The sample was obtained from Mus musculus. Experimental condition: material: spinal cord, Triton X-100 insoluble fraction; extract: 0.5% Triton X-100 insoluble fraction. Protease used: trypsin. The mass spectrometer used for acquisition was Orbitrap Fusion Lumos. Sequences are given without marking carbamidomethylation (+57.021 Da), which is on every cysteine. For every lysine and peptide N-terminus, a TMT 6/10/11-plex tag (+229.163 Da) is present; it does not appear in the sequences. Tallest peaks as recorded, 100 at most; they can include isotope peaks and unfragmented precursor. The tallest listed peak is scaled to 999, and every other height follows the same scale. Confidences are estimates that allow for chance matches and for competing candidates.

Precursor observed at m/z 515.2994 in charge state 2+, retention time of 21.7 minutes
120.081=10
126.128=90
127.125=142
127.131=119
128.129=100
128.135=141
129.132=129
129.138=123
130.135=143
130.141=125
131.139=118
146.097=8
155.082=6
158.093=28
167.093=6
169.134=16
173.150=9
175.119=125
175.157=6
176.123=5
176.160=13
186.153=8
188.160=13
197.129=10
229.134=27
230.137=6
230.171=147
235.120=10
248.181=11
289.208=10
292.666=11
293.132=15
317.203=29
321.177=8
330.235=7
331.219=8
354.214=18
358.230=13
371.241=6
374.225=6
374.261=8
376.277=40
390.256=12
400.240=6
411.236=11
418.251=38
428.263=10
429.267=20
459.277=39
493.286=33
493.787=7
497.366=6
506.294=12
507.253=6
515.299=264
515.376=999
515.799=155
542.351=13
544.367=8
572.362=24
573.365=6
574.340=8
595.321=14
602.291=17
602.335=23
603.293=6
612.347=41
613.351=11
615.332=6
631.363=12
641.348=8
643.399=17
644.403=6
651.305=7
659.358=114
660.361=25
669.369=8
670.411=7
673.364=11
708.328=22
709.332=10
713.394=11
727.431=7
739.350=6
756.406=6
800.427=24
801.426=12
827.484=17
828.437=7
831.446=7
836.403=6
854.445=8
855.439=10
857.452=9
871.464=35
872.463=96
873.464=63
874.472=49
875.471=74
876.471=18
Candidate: STPSGPVR, confident
Formula: C41[13C]4H77N12[15N]O14
Mass error: +2.4 ppm
Intensity explained: 54%
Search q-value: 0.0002
Precursor neutral mass: 1028.584 Da
Fragment annotation: reporter ion at 126.128, reporter ion at 127.125, reporter ion at 127.131, reporter ion at 128.129, reporter ion at 128.135, reporter ion at 129.132, reporter ion at 129.138, reporter ion at 130.135, reporter ion at 130.141, reporter ion at 131.139, y1-NH3 at 158.093, y1 at 175.119, y1+i at 176.123, tag ion at 230.171, a1 at 289.208, b1 at 317.203, y3-NH3 at 354.214, y3 at 371.241, a2 at 390.256, b2-H2O at 400.240, y4-NH3 at 411.236, b2 at 418.251, y4 at 428.263, parent-H2O^2 at 506.294, parent^2 at 515.299, parent^2+i at 515.799, a4 at 574.340, y6-NH3 at 595.321, b4 at 602.335, y6 at 612.347, y6+i at 613.351, a5 at 631.363, b5-H2O at 641.348, b5 at 659.358, b5+i at 660.361, y7 at 713.394, b6 at 756.406
Looks chimeric with: QALQGER/2 at m/z 515.80, with b2 at 429.267, b3 at 542.351, b4 at 670.411, y6 at 673.364, b5 at 727.431